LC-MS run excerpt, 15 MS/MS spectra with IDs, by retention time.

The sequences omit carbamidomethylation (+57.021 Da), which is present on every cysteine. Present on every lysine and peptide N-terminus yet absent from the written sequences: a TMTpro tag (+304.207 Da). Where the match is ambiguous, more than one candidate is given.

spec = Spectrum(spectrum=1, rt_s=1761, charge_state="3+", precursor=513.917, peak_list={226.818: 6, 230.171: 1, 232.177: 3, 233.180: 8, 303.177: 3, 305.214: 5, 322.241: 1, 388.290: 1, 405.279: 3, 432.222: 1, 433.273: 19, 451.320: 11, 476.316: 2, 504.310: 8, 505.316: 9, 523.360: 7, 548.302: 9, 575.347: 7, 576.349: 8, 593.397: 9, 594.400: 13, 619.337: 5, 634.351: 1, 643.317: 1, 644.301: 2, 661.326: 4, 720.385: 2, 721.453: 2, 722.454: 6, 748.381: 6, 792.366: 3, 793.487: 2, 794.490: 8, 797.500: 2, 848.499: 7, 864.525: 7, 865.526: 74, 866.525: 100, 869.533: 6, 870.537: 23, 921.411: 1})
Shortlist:
  QDAEMQTEQR (fairly confident)
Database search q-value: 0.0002
Identified fragments: y(2) (303.177), intact tag (305.214), a(1) (405.279), y(3) (432.222), b(1) (433.273), b(2) (548.302), b(3) (619.337), y(5)-H2O (643.317), y(5)-NH3 (644.301), y(5) (661.326), a(4) (720.385), b(4) (748.381), y(6) (792.366), y(7) (921.411)

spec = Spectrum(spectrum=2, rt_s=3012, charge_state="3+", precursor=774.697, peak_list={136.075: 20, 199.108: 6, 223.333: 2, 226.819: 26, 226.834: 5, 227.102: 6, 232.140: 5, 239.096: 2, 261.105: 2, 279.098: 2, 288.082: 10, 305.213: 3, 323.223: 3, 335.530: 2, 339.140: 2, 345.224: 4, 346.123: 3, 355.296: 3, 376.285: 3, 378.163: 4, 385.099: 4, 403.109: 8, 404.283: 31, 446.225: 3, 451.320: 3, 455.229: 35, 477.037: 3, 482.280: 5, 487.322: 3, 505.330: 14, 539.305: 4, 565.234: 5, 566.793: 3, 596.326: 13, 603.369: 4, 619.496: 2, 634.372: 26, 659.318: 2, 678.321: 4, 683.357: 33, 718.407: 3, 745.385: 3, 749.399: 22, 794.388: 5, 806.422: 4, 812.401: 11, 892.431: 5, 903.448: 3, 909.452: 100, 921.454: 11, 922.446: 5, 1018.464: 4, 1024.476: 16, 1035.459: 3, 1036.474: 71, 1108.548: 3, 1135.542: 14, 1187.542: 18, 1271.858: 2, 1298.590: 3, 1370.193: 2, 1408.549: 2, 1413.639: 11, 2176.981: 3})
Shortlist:
  VTEDGDDVYDPESGGHIGR (confident)
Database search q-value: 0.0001
Identified fragments: immonium Y (136.075), internal-PE-CO (199.108), internal-PE (227.102), y(2) (232.140), internal-YD (279.098), internal-DGD (288.082), intact tag (305.213), internal-SGGH (339.140), y(3) (345.224), internal-TED (346.123), a(1) (376.285), internal-DVY (378.163), internal-DGDD (403.109), b(1) (404.283), y(9)-H2O++ (446.225), y(9)++ (455.229), y(4) (482.280), b(2)-H2O (487.322), b(2) (505.330), y(5) (539.305), internal-PESGGH (565.234), y(6) (596.326), b(3) (634.372), y(7) (683.357), b(4) (749.399), y(8)-H2O (794.388), b(5) (806.422), y(8) (812.401), y(9)-NH3 (892.431), y(9) (909.452), b(6) (921.454), b(7)-H2O (1018.464), y(10) (1024.476), b(7) (1036.474), b(8) (1135.542), y(11) (1187.542), b(10) (1413.639)

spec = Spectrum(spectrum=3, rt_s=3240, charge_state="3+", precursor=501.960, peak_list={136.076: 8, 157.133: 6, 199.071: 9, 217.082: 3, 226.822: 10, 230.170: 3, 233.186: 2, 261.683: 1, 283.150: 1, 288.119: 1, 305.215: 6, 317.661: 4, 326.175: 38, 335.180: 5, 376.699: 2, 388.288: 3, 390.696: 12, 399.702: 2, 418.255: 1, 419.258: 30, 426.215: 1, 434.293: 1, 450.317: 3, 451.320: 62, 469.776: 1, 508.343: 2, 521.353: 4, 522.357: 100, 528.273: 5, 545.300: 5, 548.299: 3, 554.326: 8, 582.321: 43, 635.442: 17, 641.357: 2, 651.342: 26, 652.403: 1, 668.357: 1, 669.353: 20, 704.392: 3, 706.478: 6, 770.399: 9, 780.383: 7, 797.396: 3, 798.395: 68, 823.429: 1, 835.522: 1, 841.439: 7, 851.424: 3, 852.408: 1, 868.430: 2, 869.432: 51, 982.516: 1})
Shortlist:
  NYSEALAK (confident)
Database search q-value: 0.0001
Identified fragments: immonium Y (136.076), internal-SE-H2O (199.071), internal-SE (217.082), y(2)++ (261.683), internal-SEA (288.119), intact tag (305.215), b(1) (419.258), y(1)-NH3 (434.293), y(1) (451.320), y(2) (522.357), a(2) (554.326), b(2) (582.321), y(3) (635.442), a(3) (641.357), b(3)-H2O (651.342), b(3) (669.353), y(4) (706.478), a(4) (770.399), b(4)-H2O (780.383), b(4) (798.395), y(5) (835.522), a(5) (841.439), b(5)-H2O (851.424), b(5)-NH3 (852.408), b(5) (869.432), b(6) (982.516)

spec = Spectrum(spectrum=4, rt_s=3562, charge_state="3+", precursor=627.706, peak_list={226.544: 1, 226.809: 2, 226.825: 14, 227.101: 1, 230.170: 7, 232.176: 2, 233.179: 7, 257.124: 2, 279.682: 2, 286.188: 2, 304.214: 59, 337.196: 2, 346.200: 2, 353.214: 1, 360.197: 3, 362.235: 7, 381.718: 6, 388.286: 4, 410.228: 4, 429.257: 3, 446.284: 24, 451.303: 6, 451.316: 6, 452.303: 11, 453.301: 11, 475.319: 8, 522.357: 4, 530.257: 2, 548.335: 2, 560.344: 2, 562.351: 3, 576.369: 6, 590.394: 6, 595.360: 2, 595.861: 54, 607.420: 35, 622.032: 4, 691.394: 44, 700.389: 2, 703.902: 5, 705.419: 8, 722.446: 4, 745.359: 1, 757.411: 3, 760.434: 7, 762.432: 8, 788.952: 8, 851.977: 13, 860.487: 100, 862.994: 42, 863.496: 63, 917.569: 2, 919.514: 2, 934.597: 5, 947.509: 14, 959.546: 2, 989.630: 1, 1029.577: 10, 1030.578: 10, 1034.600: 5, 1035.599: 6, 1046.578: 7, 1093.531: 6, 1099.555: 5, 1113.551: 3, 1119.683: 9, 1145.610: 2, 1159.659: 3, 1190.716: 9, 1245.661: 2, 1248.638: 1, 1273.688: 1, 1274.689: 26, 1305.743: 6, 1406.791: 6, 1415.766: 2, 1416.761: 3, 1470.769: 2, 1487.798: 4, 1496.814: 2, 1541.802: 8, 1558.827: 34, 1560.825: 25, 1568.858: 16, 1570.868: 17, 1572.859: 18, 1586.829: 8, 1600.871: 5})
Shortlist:
  GLTDAGQVLDKR (confident)
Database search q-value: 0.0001
Identified fragments: internal-AGQ (257.124), y(2)++ (304.214), y(3)-NH3++ (353.214), b(1) (362.235), b(2) (475.319), y(7)++ (560.344), b(3) (576.369), y(2)-NH3 (590.394), y(8)++ (595.861), y(2) (607.420), precursor-NH3+++ (622.032), b(4) (691.394), y(10)++ (703.902), y(3)-NH3 (705.419), y(3) (722.446), y(11)++ (760.434), b(5) (762.432), y(5)-NH3 (917.569), a(7) (919.514), y(5) (934.597), b(7) (947.509), b(8) (1046.578), y(7) (1119.683), b(9) (1159.659), y(8) (1190.716), b(10) (1274.689), y(9) (1305.743), y(10) (1406.791)

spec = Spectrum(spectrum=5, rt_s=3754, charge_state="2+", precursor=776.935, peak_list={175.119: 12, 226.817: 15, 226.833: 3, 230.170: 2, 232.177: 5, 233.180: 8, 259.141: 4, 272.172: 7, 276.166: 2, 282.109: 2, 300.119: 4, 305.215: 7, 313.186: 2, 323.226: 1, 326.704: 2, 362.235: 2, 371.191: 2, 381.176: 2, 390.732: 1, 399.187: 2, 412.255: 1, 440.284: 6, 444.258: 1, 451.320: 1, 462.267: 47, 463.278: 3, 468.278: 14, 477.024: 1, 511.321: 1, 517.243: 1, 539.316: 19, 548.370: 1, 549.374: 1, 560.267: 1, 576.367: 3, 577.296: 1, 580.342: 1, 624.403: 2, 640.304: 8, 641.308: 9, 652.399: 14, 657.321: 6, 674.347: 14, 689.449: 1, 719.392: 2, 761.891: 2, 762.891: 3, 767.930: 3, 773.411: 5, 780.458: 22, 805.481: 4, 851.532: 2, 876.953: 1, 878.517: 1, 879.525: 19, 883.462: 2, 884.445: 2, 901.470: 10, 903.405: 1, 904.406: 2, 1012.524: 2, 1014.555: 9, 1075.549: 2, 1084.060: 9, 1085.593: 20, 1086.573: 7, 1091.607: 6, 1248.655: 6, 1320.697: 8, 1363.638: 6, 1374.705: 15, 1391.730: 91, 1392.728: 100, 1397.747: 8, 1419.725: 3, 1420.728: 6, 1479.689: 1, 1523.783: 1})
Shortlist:
  YAIQVPDSVTR (confident)
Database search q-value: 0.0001
Identified fragments: y(1) (175.119), y(2)-NH3 (259.141), y(2) (276.166), internal-PDS-H2O (282.109), internal-PDS (300.119), intact tag (305.215), internal-AIQ (313.186), internal-VPDS (399.187), internal-AIQV (412.255), a(1) (440.284), y(4)-H2O (444.258), y(4) (462.267), b(1) (468.278), a(2) (511.321), b(2) (539.316), y(5)-NH3 (560.267), y(5) (577.296), a(3) (624.403), b(3) (652.399), y(6)-NH3 (657.321), y(6) (674.347), precursor-H2O++ (767.930), y(7) (773.411), b(4) (780.458), a(5) (851.532), b(5) (879.525), y(8)-H2O (883.462), y(8)-NH3 (884.445), y(8) (901.470), y(9) (1014.555), y(10) (1085.593), b(7) (1091.607)

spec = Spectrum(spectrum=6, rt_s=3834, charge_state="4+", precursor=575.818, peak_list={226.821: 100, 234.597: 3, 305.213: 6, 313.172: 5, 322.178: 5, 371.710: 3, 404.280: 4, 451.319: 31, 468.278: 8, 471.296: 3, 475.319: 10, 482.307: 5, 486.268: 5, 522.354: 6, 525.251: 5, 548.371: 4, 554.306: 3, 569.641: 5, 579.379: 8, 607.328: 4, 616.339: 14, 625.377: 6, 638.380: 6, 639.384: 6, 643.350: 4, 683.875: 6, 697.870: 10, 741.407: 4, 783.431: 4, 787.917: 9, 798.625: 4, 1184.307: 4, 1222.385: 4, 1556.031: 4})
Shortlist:
  VAVWADREYPTEGAK (confident)
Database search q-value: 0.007
Identified fragments: intact tag (305.213), b(1) (404.280), y(1) (451.319), b(2) (475.319), y(2) (522.354), y(3) (579.379), b(8)-H2O++ (607.328), b(8)++ (616.339), b(9)++ (697.870), b(11)-H2O++ (787.917)

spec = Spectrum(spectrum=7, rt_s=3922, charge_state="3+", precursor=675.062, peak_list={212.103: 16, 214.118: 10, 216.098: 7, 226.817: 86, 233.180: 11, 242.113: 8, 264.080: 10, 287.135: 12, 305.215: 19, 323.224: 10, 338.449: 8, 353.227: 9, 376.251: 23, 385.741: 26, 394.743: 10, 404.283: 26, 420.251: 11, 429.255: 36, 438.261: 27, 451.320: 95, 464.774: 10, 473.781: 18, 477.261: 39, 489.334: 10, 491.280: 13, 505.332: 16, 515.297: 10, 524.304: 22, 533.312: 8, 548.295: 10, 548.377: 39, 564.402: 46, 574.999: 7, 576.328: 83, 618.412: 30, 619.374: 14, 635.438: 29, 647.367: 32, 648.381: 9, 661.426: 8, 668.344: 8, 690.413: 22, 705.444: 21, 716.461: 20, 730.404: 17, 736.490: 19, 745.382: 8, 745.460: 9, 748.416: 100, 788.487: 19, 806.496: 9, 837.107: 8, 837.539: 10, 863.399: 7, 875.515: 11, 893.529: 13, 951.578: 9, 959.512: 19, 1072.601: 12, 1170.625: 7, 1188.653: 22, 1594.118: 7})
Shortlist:
  ADGVTPNLNTTALK (confident)
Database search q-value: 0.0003
Identified fragments: intact tag (305.215), b(1) (376.251), y(1) (451.320), b(2) (491.280), b(3) (548.295), y(2) (564.402), y(3)-NH3 (618.412), a(4) (619.374), y(3) (635.438), b(4) (647.367), b(5)-H2O (730.404), y(4) (736.490), b(5) (748.416), y(5) (837.539), y(6) (951.578), b(7) (959.512), b(8) (1072.601)

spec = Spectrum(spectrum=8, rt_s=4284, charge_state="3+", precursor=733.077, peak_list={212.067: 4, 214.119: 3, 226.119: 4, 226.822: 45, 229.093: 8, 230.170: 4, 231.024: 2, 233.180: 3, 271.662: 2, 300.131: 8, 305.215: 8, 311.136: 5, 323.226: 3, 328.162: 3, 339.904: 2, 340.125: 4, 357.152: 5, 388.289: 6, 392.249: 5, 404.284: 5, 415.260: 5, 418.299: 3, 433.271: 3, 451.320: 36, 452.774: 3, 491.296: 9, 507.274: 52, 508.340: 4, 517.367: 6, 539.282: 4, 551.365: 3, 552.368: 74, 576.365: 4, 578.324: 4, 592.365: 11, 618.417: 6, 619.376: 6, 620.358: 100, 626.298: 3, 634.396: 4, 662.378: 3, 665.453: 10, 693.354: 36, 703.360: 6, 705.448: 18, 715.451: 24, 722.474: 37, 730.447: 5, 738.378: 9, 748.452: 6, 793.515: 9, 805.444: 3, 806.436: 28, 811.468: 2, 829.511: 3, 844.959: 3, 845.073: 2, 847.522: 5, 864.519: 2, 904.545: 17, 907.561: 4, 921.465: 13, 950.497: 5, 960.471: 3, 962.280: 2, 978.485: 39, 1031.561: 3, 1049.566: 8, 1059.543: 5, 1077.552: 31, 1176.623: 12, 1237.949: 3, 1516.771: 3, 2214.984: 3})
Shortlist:
  WSDIDGVVNNAGITK (confident)
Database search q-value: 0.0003
Identified fragments: internal-VN (214.119), internal-NN (229.093), internal-NNA (300.131), intact tag (305.215), internal-VNN (328.162), internal-NNAG (357.152), y(1) (451.320), b(1) (491.296), y(2) (552.368), b(2) (578.324), y(3) (665.453), b(3) (693.354), y(4)-NH3 (705.448), y(4) (722.474), y(5) (793.515), b(4) (806.436), y(14)-H2O++ (844.959), y(6) (907.561), b(5) (921.465), a(6) (950.497), b(6)-H2O (960.471), b(6) (978.485), a(7) (1049.566), b(7)-H2O (1059.543), b(7) (1077.552), b(8) (1176.623)

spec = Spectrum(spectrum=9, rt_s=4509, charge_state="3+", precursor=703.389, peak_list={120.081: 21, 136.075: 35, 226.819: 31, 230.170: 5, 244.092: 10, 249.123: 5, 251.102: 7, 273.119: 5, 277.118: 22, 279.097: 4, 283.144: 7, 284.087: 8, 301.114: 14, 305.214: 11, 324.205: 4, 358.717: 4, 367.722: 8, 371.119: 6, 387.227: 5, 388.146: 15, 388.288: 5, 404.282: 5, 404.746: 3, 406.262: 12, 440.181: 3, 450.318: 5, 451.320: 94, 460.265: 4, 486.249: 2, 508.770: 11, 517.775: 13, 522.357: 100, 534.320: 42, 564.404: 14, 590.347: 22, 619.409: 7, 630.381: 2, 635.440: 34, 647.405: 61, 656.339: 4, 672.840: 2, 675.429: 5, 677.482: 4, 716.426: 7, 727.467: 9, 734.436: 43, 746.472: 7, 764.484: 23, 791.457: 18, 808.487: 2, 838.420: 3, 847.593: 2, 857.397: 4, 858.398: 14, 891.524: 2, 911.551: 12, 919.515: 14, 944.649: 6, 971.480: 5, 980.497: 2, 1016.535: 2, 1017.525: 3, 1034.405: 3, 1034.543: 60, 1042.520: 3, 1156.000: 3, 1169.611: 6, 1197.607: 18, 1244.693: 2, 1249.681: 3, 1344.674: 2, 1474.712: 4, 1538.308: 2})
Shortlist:
  TQLSGQDYFELAK (confident)
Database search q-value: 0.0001
Identified fragments: immonium F (120.081), immonium Y (136.075), internal-QD (244.092), internal-FE-CO (249.123), internal-DY-CO (251.102), internal-SGQ (273.119), internal-FE (277.118), internal-DY (279.097), internal-GQD (301.114), intact tag (305.214), internal-SGQD (388.146), b(1) (406.262), internal-YFE (440.181), y(1) (451.320), y(2) (522.357), b(2) (534.320), a(3) (619.409), b(3)-NH3 (630.381), y(3) (635.440), b(3) (647.405), b(4)-H2O (716.426), b(4) (734.436), y(4)-H2O (746.472), y(4) (764.484), b(5) (791.457), a(6) (891.524), y(5) (911.551), b(6) (919.515), b(7)-H2O (1016.535), b(7)-NH3 (1017.525), b(7) (1034.543), a(8) (1169.611), b(8) (1197.607), b(9) (1344.674)

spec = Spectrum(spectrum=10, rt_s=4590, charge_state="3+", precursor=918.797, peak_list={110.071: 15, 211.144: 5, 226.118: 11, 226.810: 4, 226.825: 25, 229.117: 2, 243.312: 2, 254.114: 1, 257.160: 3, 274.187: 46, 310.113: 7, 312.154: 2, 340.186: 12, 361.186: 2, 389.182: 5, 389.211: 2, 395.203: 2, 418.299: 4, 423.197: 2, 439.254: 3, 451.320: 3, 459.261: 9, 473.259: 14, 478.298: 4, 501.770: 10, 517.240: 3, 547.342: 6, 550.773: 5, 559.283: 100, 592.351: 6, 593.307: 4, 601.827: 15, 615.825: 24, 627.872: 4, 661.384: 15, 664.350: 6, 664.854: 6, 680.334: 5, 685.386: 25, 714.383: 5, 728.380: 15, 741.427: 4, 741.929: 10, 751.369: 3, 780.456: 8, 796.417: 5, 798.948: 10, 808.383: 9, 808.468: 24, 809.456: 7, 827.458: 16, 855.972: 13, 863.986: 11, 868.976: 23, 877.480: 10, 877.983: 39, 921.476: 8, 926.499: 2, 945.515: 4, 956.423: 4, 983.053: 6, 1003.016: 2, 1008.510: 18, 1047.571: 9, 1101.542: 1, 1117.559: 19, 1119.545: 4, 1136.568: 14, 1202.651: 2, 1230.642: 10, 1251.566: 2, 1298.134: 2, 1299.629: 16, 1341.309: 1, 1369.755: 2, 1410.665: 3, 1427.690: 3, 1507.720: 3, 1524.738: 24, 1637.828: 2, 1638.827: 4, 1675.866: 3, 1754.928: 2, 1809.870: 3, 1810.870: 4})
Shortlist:
  LENFHGDLPQYQSLGASGFDVR (confident)
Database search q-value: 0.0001
Identified fragments: immonium H (110.071), internal-LP (211.144), internal-PQ (226.118), internal-DL (229.117), y(2)-NH3 (257.160), y(2) (274.187), internal-HGD (310.113), internal-PQY (389.182), y(3) (389.211), b(1) (418.299), internal-HGDL (423.197), b(5)++ (473.259), b(6)++ (501.770), internal-PQYQ (517.240), b(2) (547.342), b(7)-NH3++ (550.773), b(7)++ (559.283), y(5) (593.307), b(8)++ (615.825), b(3) (661.384), b(9)++ (664.350), b(9)++ 13C (664.854), y(6) (680.334), b(10)++ (728.380), y(7) (751.369), y(9) (921.476), b(5) (945.515), y(10) (1008.510), b(18)-NH3++ (1101.542), b(7) (1117.559), y(11)-NH3 (1119.545), y(11) (1136.568), a(8) (1202.651), b(8) (1230.642), y(12) (1299.629), y(13)-NH3 (1410.665), y(13) (1427.690), y(14)-NH3 (1507.720), y(14) (1524.738), y(15) (1637.828), y(15) 13C (1638.827), y(17) (1809.870), y(17) 13C (1810.870)

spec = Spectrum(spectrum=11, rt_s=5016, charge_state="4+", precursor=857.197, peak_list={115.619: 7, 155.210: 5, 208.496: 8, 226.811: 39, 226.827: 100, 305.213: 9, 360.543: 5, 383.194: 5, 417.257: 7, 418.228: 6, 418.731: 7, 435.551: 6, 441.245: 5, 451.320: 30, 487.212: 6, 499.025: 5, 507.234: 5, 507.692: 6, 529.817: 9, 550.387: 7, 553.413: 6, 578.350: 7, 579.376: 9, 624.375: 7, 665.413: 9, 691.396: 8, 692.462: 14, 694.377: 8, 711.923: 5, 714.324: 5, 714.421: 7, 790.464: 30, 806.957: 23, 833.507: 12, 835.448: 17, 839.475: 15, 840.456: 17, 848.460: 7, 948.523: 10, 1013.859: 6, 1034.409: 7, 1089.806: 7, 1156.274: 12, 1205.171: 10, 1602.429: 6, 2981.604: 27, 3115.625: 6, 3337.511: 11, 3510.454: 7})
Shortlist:
  SSVQEILAYNPDGIM[Oxidation]LTNGPGDPADVK (fairly confident)
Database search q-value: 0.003
Identified fragments: intact tag (305.213), y(5)++ (417.257), y(1) (451.320), y(2) (550.387), b(3) (578.350), y(3) (665.413), y(5) (833.507), b(5) (835.448), b(6) (948.523)

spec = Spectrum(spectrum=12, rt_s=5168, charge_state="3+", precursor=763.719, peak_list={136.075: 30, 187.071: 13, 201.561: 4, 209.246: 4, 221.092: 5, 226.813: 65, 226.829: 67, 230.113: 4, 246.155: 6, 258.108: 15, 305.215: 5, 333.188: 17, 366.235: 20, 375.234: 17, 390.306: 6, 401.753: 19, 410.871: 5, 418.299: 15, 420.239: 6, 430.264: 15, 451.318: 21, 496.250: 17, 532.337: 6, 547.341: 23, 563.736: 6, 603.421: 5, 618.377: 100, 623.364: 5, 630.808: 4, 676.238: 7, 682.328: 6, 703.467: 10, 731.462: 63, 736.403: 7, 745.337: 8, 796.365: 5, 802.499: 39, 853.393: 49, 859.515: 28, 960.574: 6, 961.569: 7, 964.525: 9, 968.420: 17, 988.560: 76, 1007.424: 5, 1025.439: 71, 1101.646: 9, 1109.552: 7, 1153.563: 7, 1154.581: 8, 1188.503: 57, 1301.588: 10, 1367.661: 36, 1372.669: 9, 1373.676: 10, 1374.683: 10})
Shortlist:
  IEAIAGEIYGDGNWYSAR (confident)
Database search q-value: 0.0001
Identified fragments: immonium Y (136.075), internal-GE (187.071), internal-YG (221.092), y(2) (246.155), internal-AGE (258.108), intact tag (305.215), y(3) (333.188), a(1) (390.306), b(1) (418.299), y(4) (496.250), b(2) (547.341), b(3) (618.377), y(5) (682.328), a(4) (703.467), b(4) (731.462), y(6) (796.365), b(5) (802.499), y(7) (853.393), b(6) (859.515), y(8) (968.420), b(7) (988.560), y(9)-H2O (1007.424), y(9) (1025.439), b(8) (1101.646), y(10) (1188.503), y(11) (1301.588)

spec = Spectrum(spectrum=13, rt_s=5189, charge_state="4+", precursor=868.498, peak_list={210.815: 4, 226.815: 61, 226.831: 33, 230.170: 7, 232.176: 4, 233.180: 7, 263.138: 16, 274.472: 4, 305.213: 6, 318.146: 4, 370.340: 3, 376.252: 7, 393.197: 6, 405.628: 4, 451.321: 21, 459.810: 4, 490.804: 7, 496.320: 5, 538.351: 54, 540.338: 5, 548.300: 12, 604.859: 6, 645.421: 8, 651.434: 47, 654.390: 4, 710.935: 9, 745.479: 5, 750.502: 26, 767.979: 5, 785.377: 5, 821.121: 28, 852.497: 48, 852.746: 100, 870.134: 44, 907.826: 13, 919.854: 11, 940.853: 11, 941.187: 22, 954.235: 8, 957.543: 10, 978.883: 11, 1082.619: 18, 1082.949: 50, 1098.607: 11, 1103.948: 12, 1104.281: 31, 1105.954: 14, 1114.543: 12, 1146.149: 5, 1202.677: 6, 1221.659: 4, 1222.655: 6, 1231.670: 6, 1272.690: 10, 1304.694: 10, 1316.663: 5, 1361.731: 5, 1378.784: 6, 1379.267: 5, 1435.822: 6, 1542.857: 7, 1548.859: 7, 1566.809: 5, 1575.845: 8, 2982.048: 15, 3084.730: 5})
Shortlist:
  AGDKVEVLIDRIENENGM[Oxidation]IVLSK (confident)
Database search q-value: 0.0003
Identified fragments: intact tag (305.213), internal-GM[Oxidation]I (318.146), b(1) (376.252), y(1) (451.321), b(4)++ (490.804), y(2) (538.351), b(5)++ (540.338), b(3) (548.300), b(6)++ (604.859), y(3) (651.434), b(7)++ (654.390), b(8)++ (710.935), y(4) (750.502), b(17)+++ (821.121), precursor-CH4SO++++ (852.497), precursor-CH4SO++++ 13C (852.746), b(18)+++ (870.134), b(19)+++ (907.826), b(20)+++ (940.853), b(20)+++ 13C (941.187), b(16)++ (1202.677), b(17)-NH3++ (1222.655), b(18)++ (1304.694)

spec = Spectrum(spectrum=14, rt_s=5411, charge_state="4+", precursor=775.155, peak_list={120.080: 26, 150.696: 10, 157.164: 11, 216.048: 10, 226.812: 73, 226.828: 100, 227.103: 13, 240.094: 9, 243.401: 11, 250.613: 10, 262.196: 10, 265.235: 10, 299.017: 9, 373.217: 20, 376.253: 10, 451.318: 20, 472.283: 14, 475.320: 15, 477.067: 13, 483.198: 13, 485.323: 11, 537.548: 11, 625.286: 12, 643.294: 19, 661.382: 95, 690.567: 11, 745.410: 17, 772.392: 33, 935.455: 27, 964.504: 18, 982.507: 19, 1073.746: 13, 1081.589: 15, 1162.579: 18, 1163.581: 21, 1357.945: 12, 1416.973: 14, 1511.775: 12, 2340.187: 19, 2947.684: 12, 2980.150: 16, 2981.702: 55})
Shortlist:
  GLGEFSSVPEISDTLVNLYGNEVPTR (fairly confident)
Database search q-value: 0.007
Identified fragments: immonium F (120.080), y(3) (373.217), y(4) (472.283), b(2) (475.320), internal-PEISDT (643.294), b(4) (661.382), y(7) (772.392), y(8) (935.455), b(7)-H2O (964.504), b(7) (982.507), b(8) (1081.589), y(10) (1162.579), y(10) 13C (1163.581)

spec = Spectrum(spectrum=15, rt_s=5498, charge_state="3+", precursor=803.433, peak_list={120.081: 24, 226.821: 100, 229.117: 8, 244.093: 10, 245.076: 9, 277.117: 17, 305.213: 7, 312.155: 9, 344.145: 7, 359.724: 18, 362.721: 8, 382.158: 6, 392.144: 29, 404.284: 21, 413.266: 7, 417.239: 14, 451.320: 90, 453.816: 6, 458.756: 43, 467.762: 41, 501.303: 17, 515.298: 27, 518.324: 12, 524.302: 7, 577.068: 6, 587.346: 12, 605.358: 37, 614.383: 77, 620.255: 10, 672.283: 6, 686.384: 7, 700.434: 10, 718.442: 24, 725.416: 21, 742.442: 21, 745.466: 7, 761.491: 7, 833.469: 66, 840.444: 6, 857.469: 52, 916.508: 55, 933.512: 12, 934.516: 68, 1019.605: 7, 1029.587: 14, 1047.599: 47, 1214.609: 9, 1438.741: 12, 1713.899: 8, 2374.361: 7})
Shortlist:
  VNSLDTLFEDIDQYK (confident)
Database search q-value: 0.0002
Identified fragments: immonium F (120.081), internal-LD (229.117), internal-DQ (244.093), internal-ED (245.076), internal-FE (277.117), intact tag (305.213), internal-DID (344.145), internal-FED (392.144), b(1) (404.284), y(1) (451.320), b(2)-NH3 (501.303), b(2) (518.324), b(3)-H2O (587.346), b(3) (605.358), y(2) (614.383), b(4)-H2O (700.434), b(4) (718.442), y(3)-NH3 (725.416), y(3) (742.442), b(5) (833.469), y(4)-NH3 (840.444), y(4) (857.469), b(6)-H2O (916.508), b(6) (934.516), a(7) (1019.605), b(7)-H2O (1029.587), b(7) (1047.599), b(10) (1438.741)

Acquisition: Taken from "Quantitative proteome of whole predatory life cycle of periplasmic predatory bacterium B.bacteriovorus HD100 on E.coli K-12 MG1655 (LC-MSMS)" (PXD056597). Derived from Bdellovibrio bacteriovorus HD100. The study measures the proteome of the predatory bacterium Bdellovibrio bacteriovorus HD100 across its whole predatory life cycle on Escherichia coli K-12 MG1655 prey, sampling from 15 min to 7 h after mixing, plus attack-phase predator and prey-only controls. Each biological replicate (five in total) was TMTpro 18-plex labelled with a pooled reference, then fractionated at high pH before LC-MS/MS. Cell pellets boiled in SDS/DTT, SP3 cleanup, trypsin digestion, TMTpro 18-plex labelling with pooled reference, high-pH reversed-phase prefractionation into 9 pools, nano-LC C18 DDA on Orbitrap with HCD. Experimental condition: strain: HD100 and K-12 MG1655; material: cell pellet; genotype: wild type; medium: Ca/HEPES buffer. Protease for the digest: trypsin. Instrument | Orbitrap Fusion Lumos.